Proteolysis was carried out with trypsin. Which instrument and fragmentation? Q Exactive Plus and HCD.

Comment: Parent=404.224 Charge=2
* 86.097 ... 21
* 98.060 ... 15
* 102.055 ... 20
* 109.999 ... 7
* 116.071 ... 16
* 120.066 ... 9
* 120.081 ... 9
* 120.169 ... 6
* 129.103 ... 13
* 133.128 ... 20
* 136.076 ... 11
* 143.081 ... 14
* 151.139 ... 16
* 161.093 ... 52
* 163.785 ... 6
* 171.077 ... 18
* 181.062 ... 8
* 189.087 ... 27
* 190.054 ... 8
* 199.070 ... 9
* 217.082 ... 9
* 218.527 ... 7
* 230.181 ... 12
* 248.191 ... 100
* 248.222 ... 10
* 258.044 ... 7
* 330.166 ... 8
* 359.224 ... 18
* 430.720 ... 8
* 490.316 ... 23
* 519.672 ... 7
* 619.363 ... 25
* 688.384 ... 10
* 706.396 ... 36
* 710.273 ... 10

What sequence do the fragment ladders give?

Precursor (2+) at m/z 404.224: neutral mass 806.433 Da.

The y ions, taken from the C-terminus, build up from water plus a proton (19.018):
y1 151.139: +132.121 = K(+4.03)
y2 248.191: +97.052 = P
y4 490.316: +242.125 = tentatively E + L/I, or K + N, order unknown
y5 619.363: +129.047 = E
y6 706.396: +87.033 = S
The whole peptide (MH+) lies 101.04 above the last y ion, matching T

The steps fix TSE<gap 242.125>PK(+4), where a mass stands for residues that they leave open.

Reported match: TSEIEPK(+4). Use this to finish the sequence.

242.125: IE, 242.127 by calculation
Whole peptide: calculated 806.432 Da, measured 806.433.

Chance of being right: 0.99
Peak identities: 151.139 y1 | 248.191 y2 | 490.316 y4 | 619.363 y5 | 706.396 y6 | 189.087 b2 | 133.128 y1-H2O | 230.181 y2-H2O | 359.224 y3-H2O | 688.384 y6-H2O | 171.077 b2-H2O | 161.093 a2 | 199.070 internal-SE-H2O | 217.082 internal-SE | 330.166 internal-SEI | 86.097 imm L/I | 102.055 imm E